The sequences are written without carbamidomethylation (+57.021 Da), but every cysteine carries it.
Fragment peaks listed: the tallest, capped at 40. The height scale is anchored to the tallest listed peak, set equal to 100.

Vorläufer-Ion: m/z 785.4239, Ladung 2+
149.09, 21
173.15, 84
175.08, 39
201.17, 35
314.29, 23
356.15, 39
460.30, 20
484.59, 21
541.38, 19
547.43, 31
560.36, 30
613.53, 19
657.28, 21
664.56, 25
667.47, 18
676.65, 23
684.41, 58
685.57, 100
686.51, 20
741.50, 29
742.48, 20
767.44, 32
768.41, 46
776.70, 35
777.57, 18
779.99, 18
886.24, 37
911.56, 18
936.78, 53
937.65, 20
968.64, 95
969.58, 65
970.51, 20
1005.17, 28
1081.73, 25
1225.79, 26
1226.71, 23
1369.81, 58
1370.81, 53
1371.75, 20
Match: TVGSGSIGQVHSATLR
Confidence: confident
Elemental formula: C65H112N22O23
Theoretical neutral mass: 1568.8271 Da
Precursor mass error: +3.9 ppm
Explained intensity: 62%
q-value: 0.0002
Protein match: Protein kinase domain-containing protein (Tb10.6k15.1800, Q38AA0)
Assigned peaks: 685.57 -> y14^2, 968.64 -> y9, 173.15 -> a2, 969.58 -> y9 M+1, 1369.81 -> y14, 684.41 -> y6, 1370.81 -> y14 M+1, 175.08 -> y1, 201.17 -> b2, 776.70 -> precursor-H2O^2, 547.43 -> y5, 1225.79 -> y12, 1081.73 -> y10, 1226.71 -> y12 M+1, 676.65 -> y14-H2O^2, 657.28 -> y13^2, 460.30 -> y4, 541.38 -> y10^2, 613.53 -> y12^2, 911.56 -> y8, 667.47 -> y6-NH3

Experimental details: The sample is from Trypanosoma brucei. The sample: strain: procyclic form 29-13; material: mitochondrial extract; extract: streptavidin pulldown of biotinylated proteins; genotype: RESC6-TurboID, RESC14 RNAi. Digestion: trypsin. Data were collected with HCD fragmentation on Orbitrap Fusion Lumos. Expect fragment mass errors of up to 0.5 m/z.